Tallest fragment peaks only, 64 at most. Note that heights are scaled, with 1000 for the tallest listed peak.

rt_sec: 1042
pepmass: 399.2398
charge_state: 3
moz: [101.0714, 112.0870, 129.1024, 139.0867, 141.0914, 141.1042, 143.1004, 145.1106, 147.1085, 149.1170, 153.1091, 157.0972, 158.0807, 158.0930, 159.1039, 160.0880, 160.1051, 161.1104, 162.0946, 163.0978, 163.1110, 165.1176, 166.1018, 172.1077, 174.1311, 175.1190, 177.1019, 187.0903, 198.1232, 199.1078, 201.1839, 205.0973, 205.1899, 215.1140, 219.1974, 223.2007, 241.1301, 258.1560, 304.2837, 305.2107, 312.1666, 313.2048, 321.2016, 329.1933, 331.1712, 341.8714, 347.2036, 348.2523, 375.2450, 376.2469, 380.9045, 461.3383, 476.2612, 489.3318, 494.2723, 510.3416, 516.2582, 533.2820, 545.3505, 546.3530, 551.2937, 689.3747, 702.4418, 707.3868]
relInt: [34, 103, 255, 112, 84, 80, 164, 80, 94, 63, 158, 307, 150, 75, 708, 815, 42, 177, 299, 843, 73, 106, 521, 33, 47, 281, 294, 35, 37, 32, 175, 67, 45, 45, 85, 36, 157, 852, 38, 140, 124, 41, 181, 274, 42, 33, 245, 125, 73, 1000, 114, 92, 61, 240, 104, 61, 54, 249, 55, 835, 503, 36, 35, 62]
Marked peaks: 112.0870 -> immonium R-NH3, 129.1024 -> int. GV-CO, 157.0972 -> int. GV, 158.0930 -> y1-NH3, 175.1190 -> y1, 177.1019 -> int. GF-CO, 205.0973 -> int. GF, 258.1560 -> y2-H2O, 305.2107 -> whole tag, 329.1933 -> y3-H2O, 347.2036 -> y3, 348.2523 -> a1, 376.2469 -> b1, 461.3383 -> a2, 476.2612 -> y4-H2O, 489.3318 -> b2, 494.2723 -> y4, 533.2820 -> y5-H2O, 546.3530 -> b3, 551.2937 -> y5, 689.3747 -> y7-H2O, 702.4418 -> b5, 707.3868 -> y7
Call: (itraq8)-ALGVGFATR
Confidence in the match: 98%
Mods: an iTRAQ 8-plex tag on the N-terminus
Precursor mass error: -4.3 ppm
Neutral mass: 1194.698 Da
Order taken from the database: A7-T8

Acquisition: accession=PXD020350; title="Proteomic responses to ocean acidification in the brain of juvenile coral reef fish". Taxon: Acanthochromis polyacanthus. Conditions of this sample: material: whole brain; time: juvenile, 5 weeks old; extract: protein, tryptic peptides, SCX fractionated; mixed channels: control and elevated CO2 (short-term, long-term, inter-generational) for sensitive and tolerant parental phenotypes. The peptides result from digestion with trypsin. Measurements were performed with Q Exactive HF as the instrument.